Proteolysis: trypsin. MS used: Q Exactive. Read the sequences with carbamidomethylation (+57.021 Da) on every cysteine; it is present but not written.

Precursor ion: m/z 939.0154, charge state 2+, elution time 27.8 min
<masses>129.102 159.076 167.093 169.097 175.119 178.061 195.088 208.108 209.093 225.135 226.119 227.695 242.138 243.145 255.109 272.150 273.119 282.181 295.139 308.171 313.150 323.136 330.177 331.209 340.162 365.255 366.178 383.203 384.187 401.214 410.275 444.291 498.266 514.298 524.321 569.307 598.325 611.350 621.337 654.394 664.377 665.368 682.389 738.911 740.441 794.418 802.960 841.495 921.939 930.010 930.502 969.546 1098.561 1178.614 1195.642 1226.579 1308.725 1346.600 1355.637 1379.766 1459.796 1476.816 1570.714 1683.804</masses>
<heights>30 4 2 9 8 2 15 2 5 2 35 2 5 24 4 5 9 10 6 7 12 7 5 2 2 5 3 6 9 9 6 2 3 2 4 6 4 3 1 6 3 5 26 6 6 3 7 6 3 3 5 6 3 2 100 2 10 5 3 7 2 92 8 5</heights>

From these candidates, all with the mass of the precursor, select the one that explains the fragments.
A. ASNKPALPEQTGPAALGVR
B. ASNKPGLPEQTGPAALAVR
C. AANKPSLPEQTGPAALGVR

A, which is ASNKPALPEQTGPAALGVR. Matched ions (b and y): 19 for A, 9 for B and 11 for C.

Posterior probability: 99%
Identified fragments: y12 = 1195.642 | y15 = 1476.816 | GPA internal = 226.119 | b7 = 682.389 | NK internal = 243.145 | PAL internal = 282.181 | y13 = 1308.725 | b4-NH3 = 384.187 | b3 = 273.119 | b4 = 401.214 | PA internal = 169.097 | y1 = 175.119 | y14 = 1379.766 | y16^2 = 802.960 | y8 = 740.441 | y9 = 841.495 | y10 = 969.546 | y15^2 = 738.911 | b4-H2O = 383.203 | b6 = 569.307 | KPAL internal = 410.275 | a7 = 654.394 | b7-NH3 = 665.368 | SNK internal = 330.177 | parent-NH3^2 = 930.502 | y12^2 = 598.325 | b3-H2O = 255.109 | b2 = 159.076 | b5 = 498.266 | b7-H2O = 664.377 | parent-H2O^2 = 930.010 | y3 = 331.209 | y12-NH3 = 1178.614 | y4 = 444.291 | y15-NH3 = 1459.796